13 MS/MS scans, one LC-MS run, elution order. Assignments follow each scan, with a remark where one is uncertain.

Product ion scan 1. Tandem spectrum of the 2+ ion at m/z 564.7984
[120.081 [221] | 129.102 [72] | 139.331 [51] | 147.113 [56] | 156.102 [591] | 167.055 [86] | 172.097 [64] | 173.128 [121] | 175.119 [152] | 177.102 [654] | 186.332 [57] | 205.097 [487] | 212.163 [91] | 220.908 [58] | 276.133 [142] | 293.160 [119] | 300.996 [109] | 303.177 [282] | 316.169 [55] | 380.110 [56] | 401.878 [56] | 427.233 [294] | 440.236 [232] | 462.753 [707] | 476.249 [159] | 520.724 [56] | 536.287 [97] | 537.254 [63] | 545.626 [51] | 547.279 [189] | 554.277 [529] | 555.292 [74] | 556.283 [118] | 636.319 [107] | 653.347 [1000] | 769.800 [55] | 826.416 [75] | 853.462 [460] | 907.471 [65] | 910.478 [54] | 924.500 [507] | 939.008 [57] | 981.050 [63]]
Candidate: GFAK[+72.0211]VNHQR
Certainty: high, 90%
Precursor error: -1.2 ppm; Intensity explained: 74%; Cleavages seen: 8 of 8; Order not fixed by the main ion series: none
Annotation:
653.347: y5
462.753: y7²⁺
177.102: a2
554.277: y4
924.500: y7
205.097: b2
853.462: y6
427.233: y6²⁺
303.177: y2
440.236: y3
120.081: imm. F
476.249: b4
175.119: y1
276.133: b3
556.283: parent-NH3²⁺
636.319: y5-NH3
536.287: y8²⁺
826.416: b7
907.471: y7-NH3
537.254: y4-NH3

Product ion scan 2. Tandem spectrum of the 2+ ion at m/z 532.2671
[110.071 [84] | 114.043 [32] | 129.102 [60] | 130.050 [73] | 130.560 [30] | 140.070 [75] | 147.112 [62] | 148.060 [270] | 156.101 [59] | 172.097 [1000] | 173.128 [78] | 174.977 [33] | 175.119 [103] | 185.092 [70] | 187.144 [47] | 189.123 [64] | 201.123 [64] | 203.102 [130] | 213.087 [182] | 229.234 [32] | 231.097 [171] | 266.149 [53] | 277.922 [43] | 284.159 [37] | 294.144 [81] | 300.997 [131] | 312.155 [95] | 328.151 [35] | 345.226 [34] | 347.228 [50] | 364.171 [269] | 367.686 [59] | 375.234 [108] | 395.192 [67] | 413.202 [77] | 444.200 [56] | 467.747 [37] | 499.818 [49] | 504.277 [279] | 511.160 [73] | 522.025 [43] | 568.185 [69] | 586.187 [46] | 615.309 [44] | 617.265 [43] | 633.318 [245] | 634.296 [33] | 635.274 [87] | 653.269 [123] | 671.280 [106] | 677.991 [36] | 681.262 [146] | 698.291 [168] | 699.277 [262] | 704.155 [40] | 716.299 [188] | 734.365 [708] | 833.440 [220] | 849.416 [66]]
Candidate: ETVTEEK[+72.0211]R
Certainty: high, 90%
Precursor error: +0.3 ppm; Intensity explained: 37%; Cleavages seen: 7 of 7; Source protein: Muscle-specific protein 300 kDa (LOC113208293, A0A9C6WVU9); Order not fixed by the main ion series: none
Annotation:
734.365: y5
504.277: y3
633.318: y4
833.440: y6
213.087: b2-H2O
231.097: b2
203.102: a2
375.234: y2
671.280: b6-H2O
175.119: y1
312.155: b3-H2O
413.202: b4-H2O
367.686: y5²⁺
615.309: y4-H2O
467.747: y7²⁺

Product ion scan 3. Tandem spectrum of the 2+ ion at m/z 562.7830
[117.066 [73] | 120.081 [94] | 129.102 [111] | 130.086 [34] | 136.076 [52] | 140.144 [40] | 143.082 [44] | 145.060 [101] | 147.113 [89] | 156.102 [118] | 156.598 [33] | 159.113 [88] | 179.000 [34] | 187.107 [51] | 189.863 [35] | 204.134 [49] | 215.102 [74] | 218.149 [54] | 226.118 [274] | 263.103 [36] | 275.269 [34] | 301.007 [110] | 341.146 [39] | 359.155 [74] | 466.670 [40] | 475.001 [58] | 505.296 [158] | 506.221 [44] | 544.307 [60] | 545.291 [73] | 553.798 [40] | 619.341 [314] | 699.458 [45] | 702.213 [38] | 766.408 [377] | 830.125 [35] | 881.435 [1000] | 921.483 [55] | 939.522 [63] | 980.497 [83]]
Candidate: GSVDFNSK[+72.0211]AK
Certainty: high, 90%
Precursor error: +0.4 ppm; Intensity explained: 75%; Cleavages seen: 7 of 9; Order not fixed by the main ion series: G1-S2, S7-K8
Annotation:
881.435: y7
766.408: y6
619.341: y5
226.118: b3-H2O
505.296: y4
129.102: y1-H2O
145.060: b2
120.081: imm. F
147.113: y1
159.113: internal-SV-CO
980.497: y8
215.102: internal-VD
359.155: b4
117.066: a2
218.149: y2
187.107: internal-SV
506.221: b5
341.146: b4-H2O
263.103: internal-DF
130.086: y1-NH3

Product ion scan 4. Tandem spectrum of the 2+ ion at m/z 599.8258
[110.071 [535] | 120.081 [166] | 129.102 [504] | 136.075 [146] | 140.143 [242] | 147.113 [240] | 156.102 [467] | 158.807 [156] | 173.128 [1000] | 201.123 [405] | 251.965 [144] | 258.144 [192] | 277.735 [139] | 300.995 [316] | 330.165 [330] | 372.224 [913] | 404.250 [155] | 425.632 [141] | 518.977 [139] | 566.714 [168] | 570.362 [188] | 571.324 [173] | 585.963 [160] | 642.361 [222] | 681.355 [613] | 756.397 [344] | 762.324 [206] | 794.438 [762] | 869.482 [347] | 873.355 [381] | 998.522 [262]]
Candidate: SLELNAAQPQK
Certainty: very high, 99%
Precursor error: +1.4 ppm; Intensity explained: 55%; Cleavages seen: 7 of 10; Order not fixed by the main ion series: S1-L2, A7-Q8, P9-Q10
Annotation:
173.128: a2
372.224: y3
681.355: b7-H2O
129.102: y1-H2O
201.123: b2
869.482: y8
756.397: y7
330.165: b3
998.522: y9
147.113: y1
642.361: y6
258.144: y2-NH3
571.324: y5

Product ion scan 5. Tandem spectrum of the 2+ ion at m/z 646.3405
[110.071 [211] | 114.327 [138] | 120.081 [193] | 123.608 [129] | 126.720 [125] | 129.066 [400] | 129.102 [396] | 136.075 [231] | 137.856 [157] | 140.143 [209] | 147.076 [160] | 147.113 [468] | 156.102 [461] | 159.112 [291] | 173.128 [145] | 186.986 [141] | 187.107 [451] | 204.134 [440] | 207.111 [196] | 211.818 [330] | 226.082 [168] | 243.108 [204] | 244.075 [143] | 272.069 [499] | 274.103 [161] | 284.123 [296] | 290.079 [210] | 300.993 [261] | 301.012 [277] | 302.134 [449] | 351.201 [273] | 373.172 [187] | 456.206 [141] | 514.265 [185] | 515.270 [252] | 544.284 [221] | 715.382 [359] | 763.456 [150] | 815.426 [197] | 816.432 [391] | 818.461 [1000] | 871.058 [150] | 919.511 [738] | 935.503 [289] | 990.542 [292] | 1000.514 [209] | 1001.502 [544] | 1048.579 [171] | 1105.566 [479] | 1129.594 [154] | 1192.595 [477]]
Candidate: VSDATGSLK[+72.0211]VDK
Certainty: high, 85%
Precursor error: -0.2 ppm; Intensity explained: 41%; Cleavages seen: 6 of 11; Order not fixed by the main ion series: G6-D11
Annotation:
818.461: y7
919.511: y8
1105.566: y10
1192.595: y11
147.113: y1
187.107: b2
302.134: b3
129.102: y1-H2O
284.123: b3-H2O
990.542: y9
159.112: a2
544.284: y10-H2O²⁺
373.172: b4
274.103: internal-SDA
456.206: b5-H2O

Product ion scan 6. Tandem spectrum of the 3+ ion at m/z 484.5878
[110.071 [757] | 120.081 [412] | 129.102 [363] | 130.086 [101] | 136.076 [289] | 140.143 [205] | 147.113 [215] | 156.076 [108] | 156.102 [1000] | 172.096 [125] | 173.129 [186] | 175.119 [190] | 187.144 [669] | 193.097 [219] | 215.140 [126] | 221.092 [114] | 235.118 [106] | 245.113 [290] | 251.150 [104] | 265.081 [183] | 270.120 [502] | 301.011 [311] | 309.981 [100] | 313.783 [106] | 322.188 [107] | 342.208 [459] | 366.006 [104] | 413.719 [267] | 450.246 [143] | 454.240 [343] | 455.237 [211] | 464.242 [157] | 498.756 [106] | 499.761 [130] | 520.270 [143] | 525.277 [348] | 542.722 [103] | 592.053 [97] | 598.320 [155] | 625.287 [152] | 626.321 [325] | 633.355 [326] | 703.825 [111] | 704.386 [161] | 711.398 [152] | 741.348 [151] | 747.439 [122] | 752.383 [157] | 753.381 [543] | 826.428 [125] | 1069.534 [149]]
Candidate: KDK[+72.0211]PGLDTAALHN
Certainty: moderate, 75%
Could also be: K[+72.0211]DKPGLDTAALHN - very low, 10%
Source protein: Succinate dehydrogenase [ubiquinone] iron-sulfur subunit, mitochondrial (LOC113202062, A0A6J1RSM6)
Annotation, taking the likeliest candidate:
110.071: imm. H
270.120: y2
525.277: y5
454.240: y4
626.321: y6
413.719: b7²⁺
455.237: b8-H2O²⁺
464.242: b8²⁺
598.320: b5
711.398: b6
741.348: y7
1069.534: b10
499.761: b9²⁺
826.428: b7
322.188: internal-ALH

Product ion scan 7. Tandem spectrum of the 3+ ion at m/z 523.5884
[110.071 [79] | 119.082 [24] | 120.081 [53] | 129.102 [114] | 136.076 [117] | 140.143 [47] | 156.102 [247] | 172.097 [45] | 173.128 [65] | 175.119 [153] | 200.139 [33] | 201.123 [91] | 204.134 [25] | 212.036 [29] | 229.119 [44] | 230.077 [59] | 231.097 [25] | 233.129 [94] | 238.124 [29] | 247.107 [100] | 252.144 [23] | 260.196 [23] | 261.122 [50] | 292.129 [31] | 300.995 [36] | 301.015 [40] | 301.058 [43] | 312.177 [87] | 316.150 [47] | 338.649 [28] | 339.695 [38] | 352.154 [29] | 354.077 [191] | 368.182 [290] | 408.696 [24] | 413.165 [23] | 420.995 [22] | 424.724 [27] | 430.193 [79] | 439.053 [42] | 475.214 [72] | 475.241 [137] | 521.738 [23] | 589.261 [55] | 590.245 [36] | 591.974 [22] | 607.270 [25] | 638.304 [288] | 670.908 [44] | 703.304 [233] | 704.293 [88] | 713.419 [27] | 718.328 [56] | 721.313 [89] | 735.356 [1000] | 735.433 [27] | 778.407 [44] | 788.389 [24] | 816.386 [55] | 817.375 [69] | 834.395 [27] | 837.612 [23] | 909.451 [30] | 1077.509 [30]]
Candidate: QYK[+72.0211]DNLPYYHR
Certainty: moderate, 80%
Annotation:
735.356: y5
368.182: y5²⁺
638.304: y4
703.304: b5-H2O
175.119: y1
475.241: y3
136.076: imm. Y
233.129: internal-PY-CO
721.313: b5
704.293: b5-NH3
312.177: y2
430.193: internal-K[+72.0211]DN
110.071: imm. H
475.214: b3-NH3
817.375: b6-NH3
230.077: internal-DN
718.328: y5-NH3
816.386: b6-H2O
589.261: b4-H2O
261.122: internal-PY
316.150: internal-K[+72.0211]D
590.245: b4-NH3
292.129: b2
1077.509: y8
238.124: y3²⁺
352.154: b5-H2O²⁺
834.395: b6
424.724: y6²⁺
607.270: b4
408.696: b6-H2O²⁺

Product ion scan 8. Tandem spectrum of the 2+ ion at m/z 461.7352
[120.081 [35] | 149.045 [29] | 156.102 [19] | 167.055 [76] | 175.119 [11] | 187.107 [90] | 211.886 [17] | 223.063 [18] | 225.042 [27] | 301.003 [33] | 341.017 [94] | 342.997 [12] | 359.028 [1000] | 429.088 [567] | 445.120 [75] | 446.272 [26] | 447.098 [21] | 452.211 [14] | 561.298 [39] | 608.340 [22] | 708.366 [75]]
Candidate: DVFDK[+72.0211]AR
Certainty: low, 40%
Annotation:
187.107: a2
708.366: y5
561.298: y4
120.081: imm. F
446.272: y3
175.119: y1

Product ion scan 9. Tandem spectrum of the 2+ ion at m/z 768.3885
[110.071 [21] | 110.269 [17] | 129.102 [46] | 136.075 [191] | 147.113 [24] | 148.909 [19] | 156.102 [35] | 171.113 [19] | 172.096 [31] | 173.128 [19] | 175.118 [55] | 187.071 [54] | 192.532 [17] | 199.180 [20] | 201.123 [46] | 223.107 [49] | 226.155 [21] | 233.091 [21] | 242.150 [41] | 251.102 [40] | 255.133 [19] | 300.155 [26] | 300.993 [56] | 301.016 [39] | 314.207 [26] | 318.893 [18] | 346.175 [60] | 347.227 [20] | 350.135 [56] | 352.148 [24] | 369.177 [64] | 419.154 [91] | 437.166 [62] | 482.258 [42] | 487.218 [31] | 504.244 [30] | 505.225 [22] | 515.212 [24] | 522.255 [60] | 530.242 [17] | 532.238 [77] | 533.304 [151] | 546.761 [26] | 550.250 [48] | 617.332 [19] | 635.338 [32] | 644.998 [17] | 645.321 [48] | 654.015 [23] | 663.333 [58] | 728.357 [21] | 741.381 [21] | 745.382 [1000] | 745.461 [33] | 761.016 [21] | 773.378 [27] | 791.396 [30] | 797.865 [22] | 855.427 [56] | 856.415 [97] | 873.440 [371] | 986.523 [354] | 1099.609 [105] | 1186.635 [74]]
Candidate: GEYSLIQPDGTK[+72.0211]R
Certainty: low, 45%
Could also be: GEYSLLQPDGTK[+72.0211]R - low, 45%
Annotation, taking the likeliest candidate:
745.382: y6
873.440: y7
986.523: y8
136.075: imm. Y
533.304: y4
1099.609: y9
856.415: y7-NH3
419.154: b4-H2O
532.238: b5-H2O
1186.635: y10
437.166: b4
522.255: a5
663.333: b6
350.135: b3
855.427: y7-H2O
175.118: y1
187.071: b2
223.107: internal-YS-CO
645.321: b6-H2O
550.250: b5
201.123: internal-SL
242.150: internal-IQ
251.102: internal-YS
635.338: a6
791.396: b7
773.378: b7-H2O
314.207: internal-SLI
233.091: internal-YS-H2O
728.357: y6-NH3
173.128: internal-SL-CO

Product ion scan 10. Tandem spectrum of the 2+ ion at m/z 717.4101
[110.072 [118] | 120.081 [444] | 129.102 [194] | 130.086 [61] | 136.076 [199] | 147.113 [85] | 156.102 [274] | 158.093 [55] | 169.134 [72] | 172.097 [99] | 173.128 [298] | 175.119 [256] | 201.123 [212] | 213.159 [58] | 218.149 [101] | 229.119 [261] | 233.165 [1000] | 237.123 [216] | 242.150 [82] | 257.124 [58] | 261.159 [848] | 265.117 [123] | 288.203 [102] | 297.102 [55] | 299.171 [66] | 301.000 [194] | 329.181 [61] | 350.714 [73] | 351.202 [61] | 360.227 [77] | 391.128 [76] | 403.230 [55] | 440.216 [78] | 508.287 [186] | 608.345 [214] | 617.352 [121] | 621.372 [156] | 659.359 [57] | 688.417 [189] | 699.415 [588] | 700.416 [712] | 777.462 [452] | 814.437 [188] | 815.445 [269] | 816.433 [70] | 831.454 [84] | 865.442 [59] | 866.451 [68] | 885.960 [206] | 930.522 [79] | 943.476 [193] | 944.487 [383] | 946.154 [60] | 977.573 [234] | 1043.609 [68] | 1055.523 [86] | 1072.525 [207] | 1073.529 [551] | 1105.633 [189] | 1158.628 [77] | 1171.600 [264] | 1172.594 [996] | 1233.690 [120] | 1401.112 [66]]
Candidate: TVQQK[+72.0211]GVLGLYR
Certainty: high, 90%
Precursor error: +1.3 ppm; Intensity explained: 20%; Cleavages seen: 7 of 11; Order not fixed by the main ion series: T1-V2, G6-V7, G9-Y11
Annotation:
777.462: y7
173.128: a2
175.119: y1
977.573: y8
201.123: b2
136.076: imm. Y
1105.633: y9
508.287: y4
621.372: y5
617.352: y10²⁺
1233.690: y10
440.216: b4-NH3
329.181: b3
158.093: y1-NH3

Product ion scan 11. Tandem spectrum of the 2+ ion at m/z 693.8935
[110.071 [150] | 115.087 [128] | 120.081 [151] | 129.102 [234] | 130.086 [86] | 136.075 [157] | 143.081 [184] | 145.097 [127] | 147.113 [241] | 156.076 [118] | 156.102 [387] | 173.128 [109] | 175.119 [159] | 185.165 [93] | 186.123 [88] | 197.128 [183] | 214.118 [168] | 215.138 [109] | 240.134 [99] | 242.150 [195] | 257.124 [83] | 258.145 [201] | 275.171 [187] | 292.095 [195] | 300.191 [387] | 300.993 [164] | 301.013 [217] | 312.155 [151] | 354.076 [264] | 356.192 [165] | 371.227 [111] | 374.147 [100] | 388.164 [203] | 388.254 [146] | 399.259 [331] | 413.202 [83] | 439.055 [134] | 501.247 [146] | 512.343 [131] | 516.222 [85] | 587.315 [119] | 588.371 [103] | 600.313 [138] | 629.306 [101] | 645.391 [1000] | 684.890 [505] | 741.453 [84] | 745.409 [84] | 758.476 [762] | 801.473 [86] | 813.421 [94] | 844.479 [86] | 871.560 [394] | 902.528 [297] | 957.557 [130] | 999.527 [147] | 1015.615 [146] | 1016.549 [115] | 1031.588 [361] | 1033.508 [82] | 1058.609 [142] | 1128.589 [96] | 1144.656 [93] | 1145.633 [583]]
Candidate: AAAEAASGRK[+86.0368]QLK
Certainty: very low, 30%
Annotation:
758.476: y5
684.890: parent-H2O²⁺
902.528: y7
147.113: y1
129.102: y1-H2O
143.081: b2
214.118: b3
999.527: b10
388.254: y3
115.087: a2
371.227: y3-NH3
186.123: a3
130.086: y1-NH3
741.453: y5-NH3

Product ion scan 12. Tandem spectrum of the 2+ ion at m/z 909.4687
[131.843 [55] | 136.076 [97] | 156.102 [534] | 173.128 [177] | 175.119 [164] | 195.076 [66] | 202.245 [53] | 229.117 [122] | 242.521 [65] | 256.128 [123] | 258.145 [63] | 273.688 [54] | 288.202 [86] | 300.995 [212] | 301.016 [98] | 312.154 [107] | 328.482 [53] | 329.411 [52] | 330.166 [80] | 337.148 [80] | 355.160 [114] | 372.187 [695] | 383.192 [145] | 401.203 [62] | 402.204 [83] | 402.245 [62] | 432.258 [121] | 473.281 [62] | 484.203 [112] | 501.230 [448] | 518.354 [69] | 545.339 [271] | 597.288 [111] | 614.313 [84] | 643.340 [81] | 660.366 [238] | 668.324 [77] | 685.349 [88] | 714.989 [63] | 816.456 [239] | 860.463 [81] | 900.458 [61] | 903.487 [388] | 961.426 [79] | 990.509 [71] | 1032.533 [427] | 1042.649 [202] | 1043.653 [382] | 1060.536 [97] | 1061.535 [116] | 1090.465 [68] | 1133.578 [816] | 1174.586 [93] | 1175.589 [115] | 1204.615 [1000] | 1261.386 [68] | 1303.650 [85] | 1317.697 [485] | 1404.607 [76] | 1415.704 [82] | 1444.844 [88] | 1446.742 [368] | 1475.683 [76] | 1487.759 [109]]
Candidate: NGK[+72.0211]EIATESGVDLGSLR
Certainty: high, 90%
Precursor error: +3.4 ppm; Intensity explained: 62%; Cleavages seen: 12 of 16; Source protein: Cytochrome b-c1 complex subunit Rieske, mitochondrial (LOC113212205, A0A6J1T076); Order not fixed by the main ion series: N1-K3, G10-V11, G14-S15
Annotation:
1204.615: y12
1133.578: y11
372.187: b3
1317.697: y13
501.230: b4
1032.533: y10
903.487: y9
1446.742: y14
545.339: y5
816.456: y8
660.366: y6
175.119: y1
229.117: internal-DL
432.258: y4
355.160: b3-NH3
484.203: b4-NH3
597.288: b5-NH3
312.154: internal-K[+72.0211]E-H2O
685.349: b6
288.202: y2
614.313: b5
643.340: y6-NH3
330.166: internal-K[+72.0211]E
668.324: b6-NH3
258.145: internal-GK[+72.0211]
900.458: parent-H2O²⁺

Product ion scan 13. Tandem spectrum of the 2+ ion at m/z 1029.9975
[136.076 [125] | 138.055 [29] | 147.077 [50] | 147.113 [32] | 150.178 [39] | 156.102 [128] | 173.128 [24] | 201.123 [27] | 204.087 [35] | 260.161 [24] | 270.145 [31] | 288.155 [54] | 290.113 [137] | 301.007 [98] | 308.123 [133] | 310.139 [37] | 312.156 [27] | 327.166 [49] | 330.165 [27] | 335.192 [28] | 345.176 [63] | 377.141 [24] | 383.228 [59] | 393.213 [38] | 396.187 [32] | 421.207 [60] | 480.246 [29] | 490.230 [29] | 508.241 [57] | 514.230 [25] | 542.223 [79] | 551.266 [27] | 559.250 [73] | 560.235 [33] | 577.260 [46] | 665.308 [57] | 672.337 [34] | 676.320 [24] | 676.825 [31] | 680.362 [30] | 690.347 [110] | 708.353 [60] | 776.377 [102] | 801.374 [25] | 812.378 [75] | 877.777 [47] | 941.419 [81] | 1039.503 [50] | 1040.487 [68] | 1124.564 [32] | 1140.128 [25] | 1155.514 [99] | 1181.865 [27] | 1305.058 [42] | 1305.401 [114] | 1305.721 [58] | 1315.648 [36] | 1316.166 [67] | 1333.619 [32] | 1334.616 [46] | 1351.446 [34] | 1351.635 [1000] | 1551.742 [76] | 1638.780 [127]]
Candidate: GSYLSK[+72.0211]PVDVEFNSESTK
Certainty: high, 90%
Precursor error: +0.5 ppm; Intensity explained: 66%; Cleavages seen: 12 of 17; Source protein: Apolipophorins (LOC113210405, A0A9C6UD72); Order not fixed by the main ion series: G1-Y3, P7-V8, S14-E15, S16-T17
Annotation:
1351.635: y12
290.113: b3-H2O
308.123: b3
1638.780: y14
136.076: imm. Y
690.347: b6-H2O
776.377: y13²⁺
1155.514: y10
941.419: y8
1551.742: y13
812.378: y7
1040.487: y9
421.207: b4
708.353: b6
508.241: b5
665.308: y6
288.155: internal-SK[+72.0211]
1334.616: y12-NH3
393.213: a4
1333.619: y12-H2O
147.113: y1
270.145: internal-SK[+72.0211]-H2O
676.825: y12²⁺ 13C
680.362: a6
480.246: a5
490.230: b5-H2O
335.192: y3
201.123: internal-LS
312.156: internal-PVD
551.266: y5
173.128: internal-LS-CO
260.161: internal-SK[+72.0211]-CO
676.320: y12²⁺

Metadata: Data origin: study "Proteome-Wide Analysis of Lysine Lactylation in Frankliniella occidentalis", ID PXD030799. Organism(s): Frankliniella sp. BIOUG14947-G11. Survey of lysine lactylation across the proteome of the western flower thrips, a vector of plant viruses. Whole thrips proteins were digested and lactylated peptides were enriched with an anti-lactyllysine antibody; there are no experimental groups. Recorded for this sample: material: whole insect; extract: anti-lactyllysine immunoaffinity enrichment. The protease used was trypsin. Acquisition: HCD on Q Exactive HF.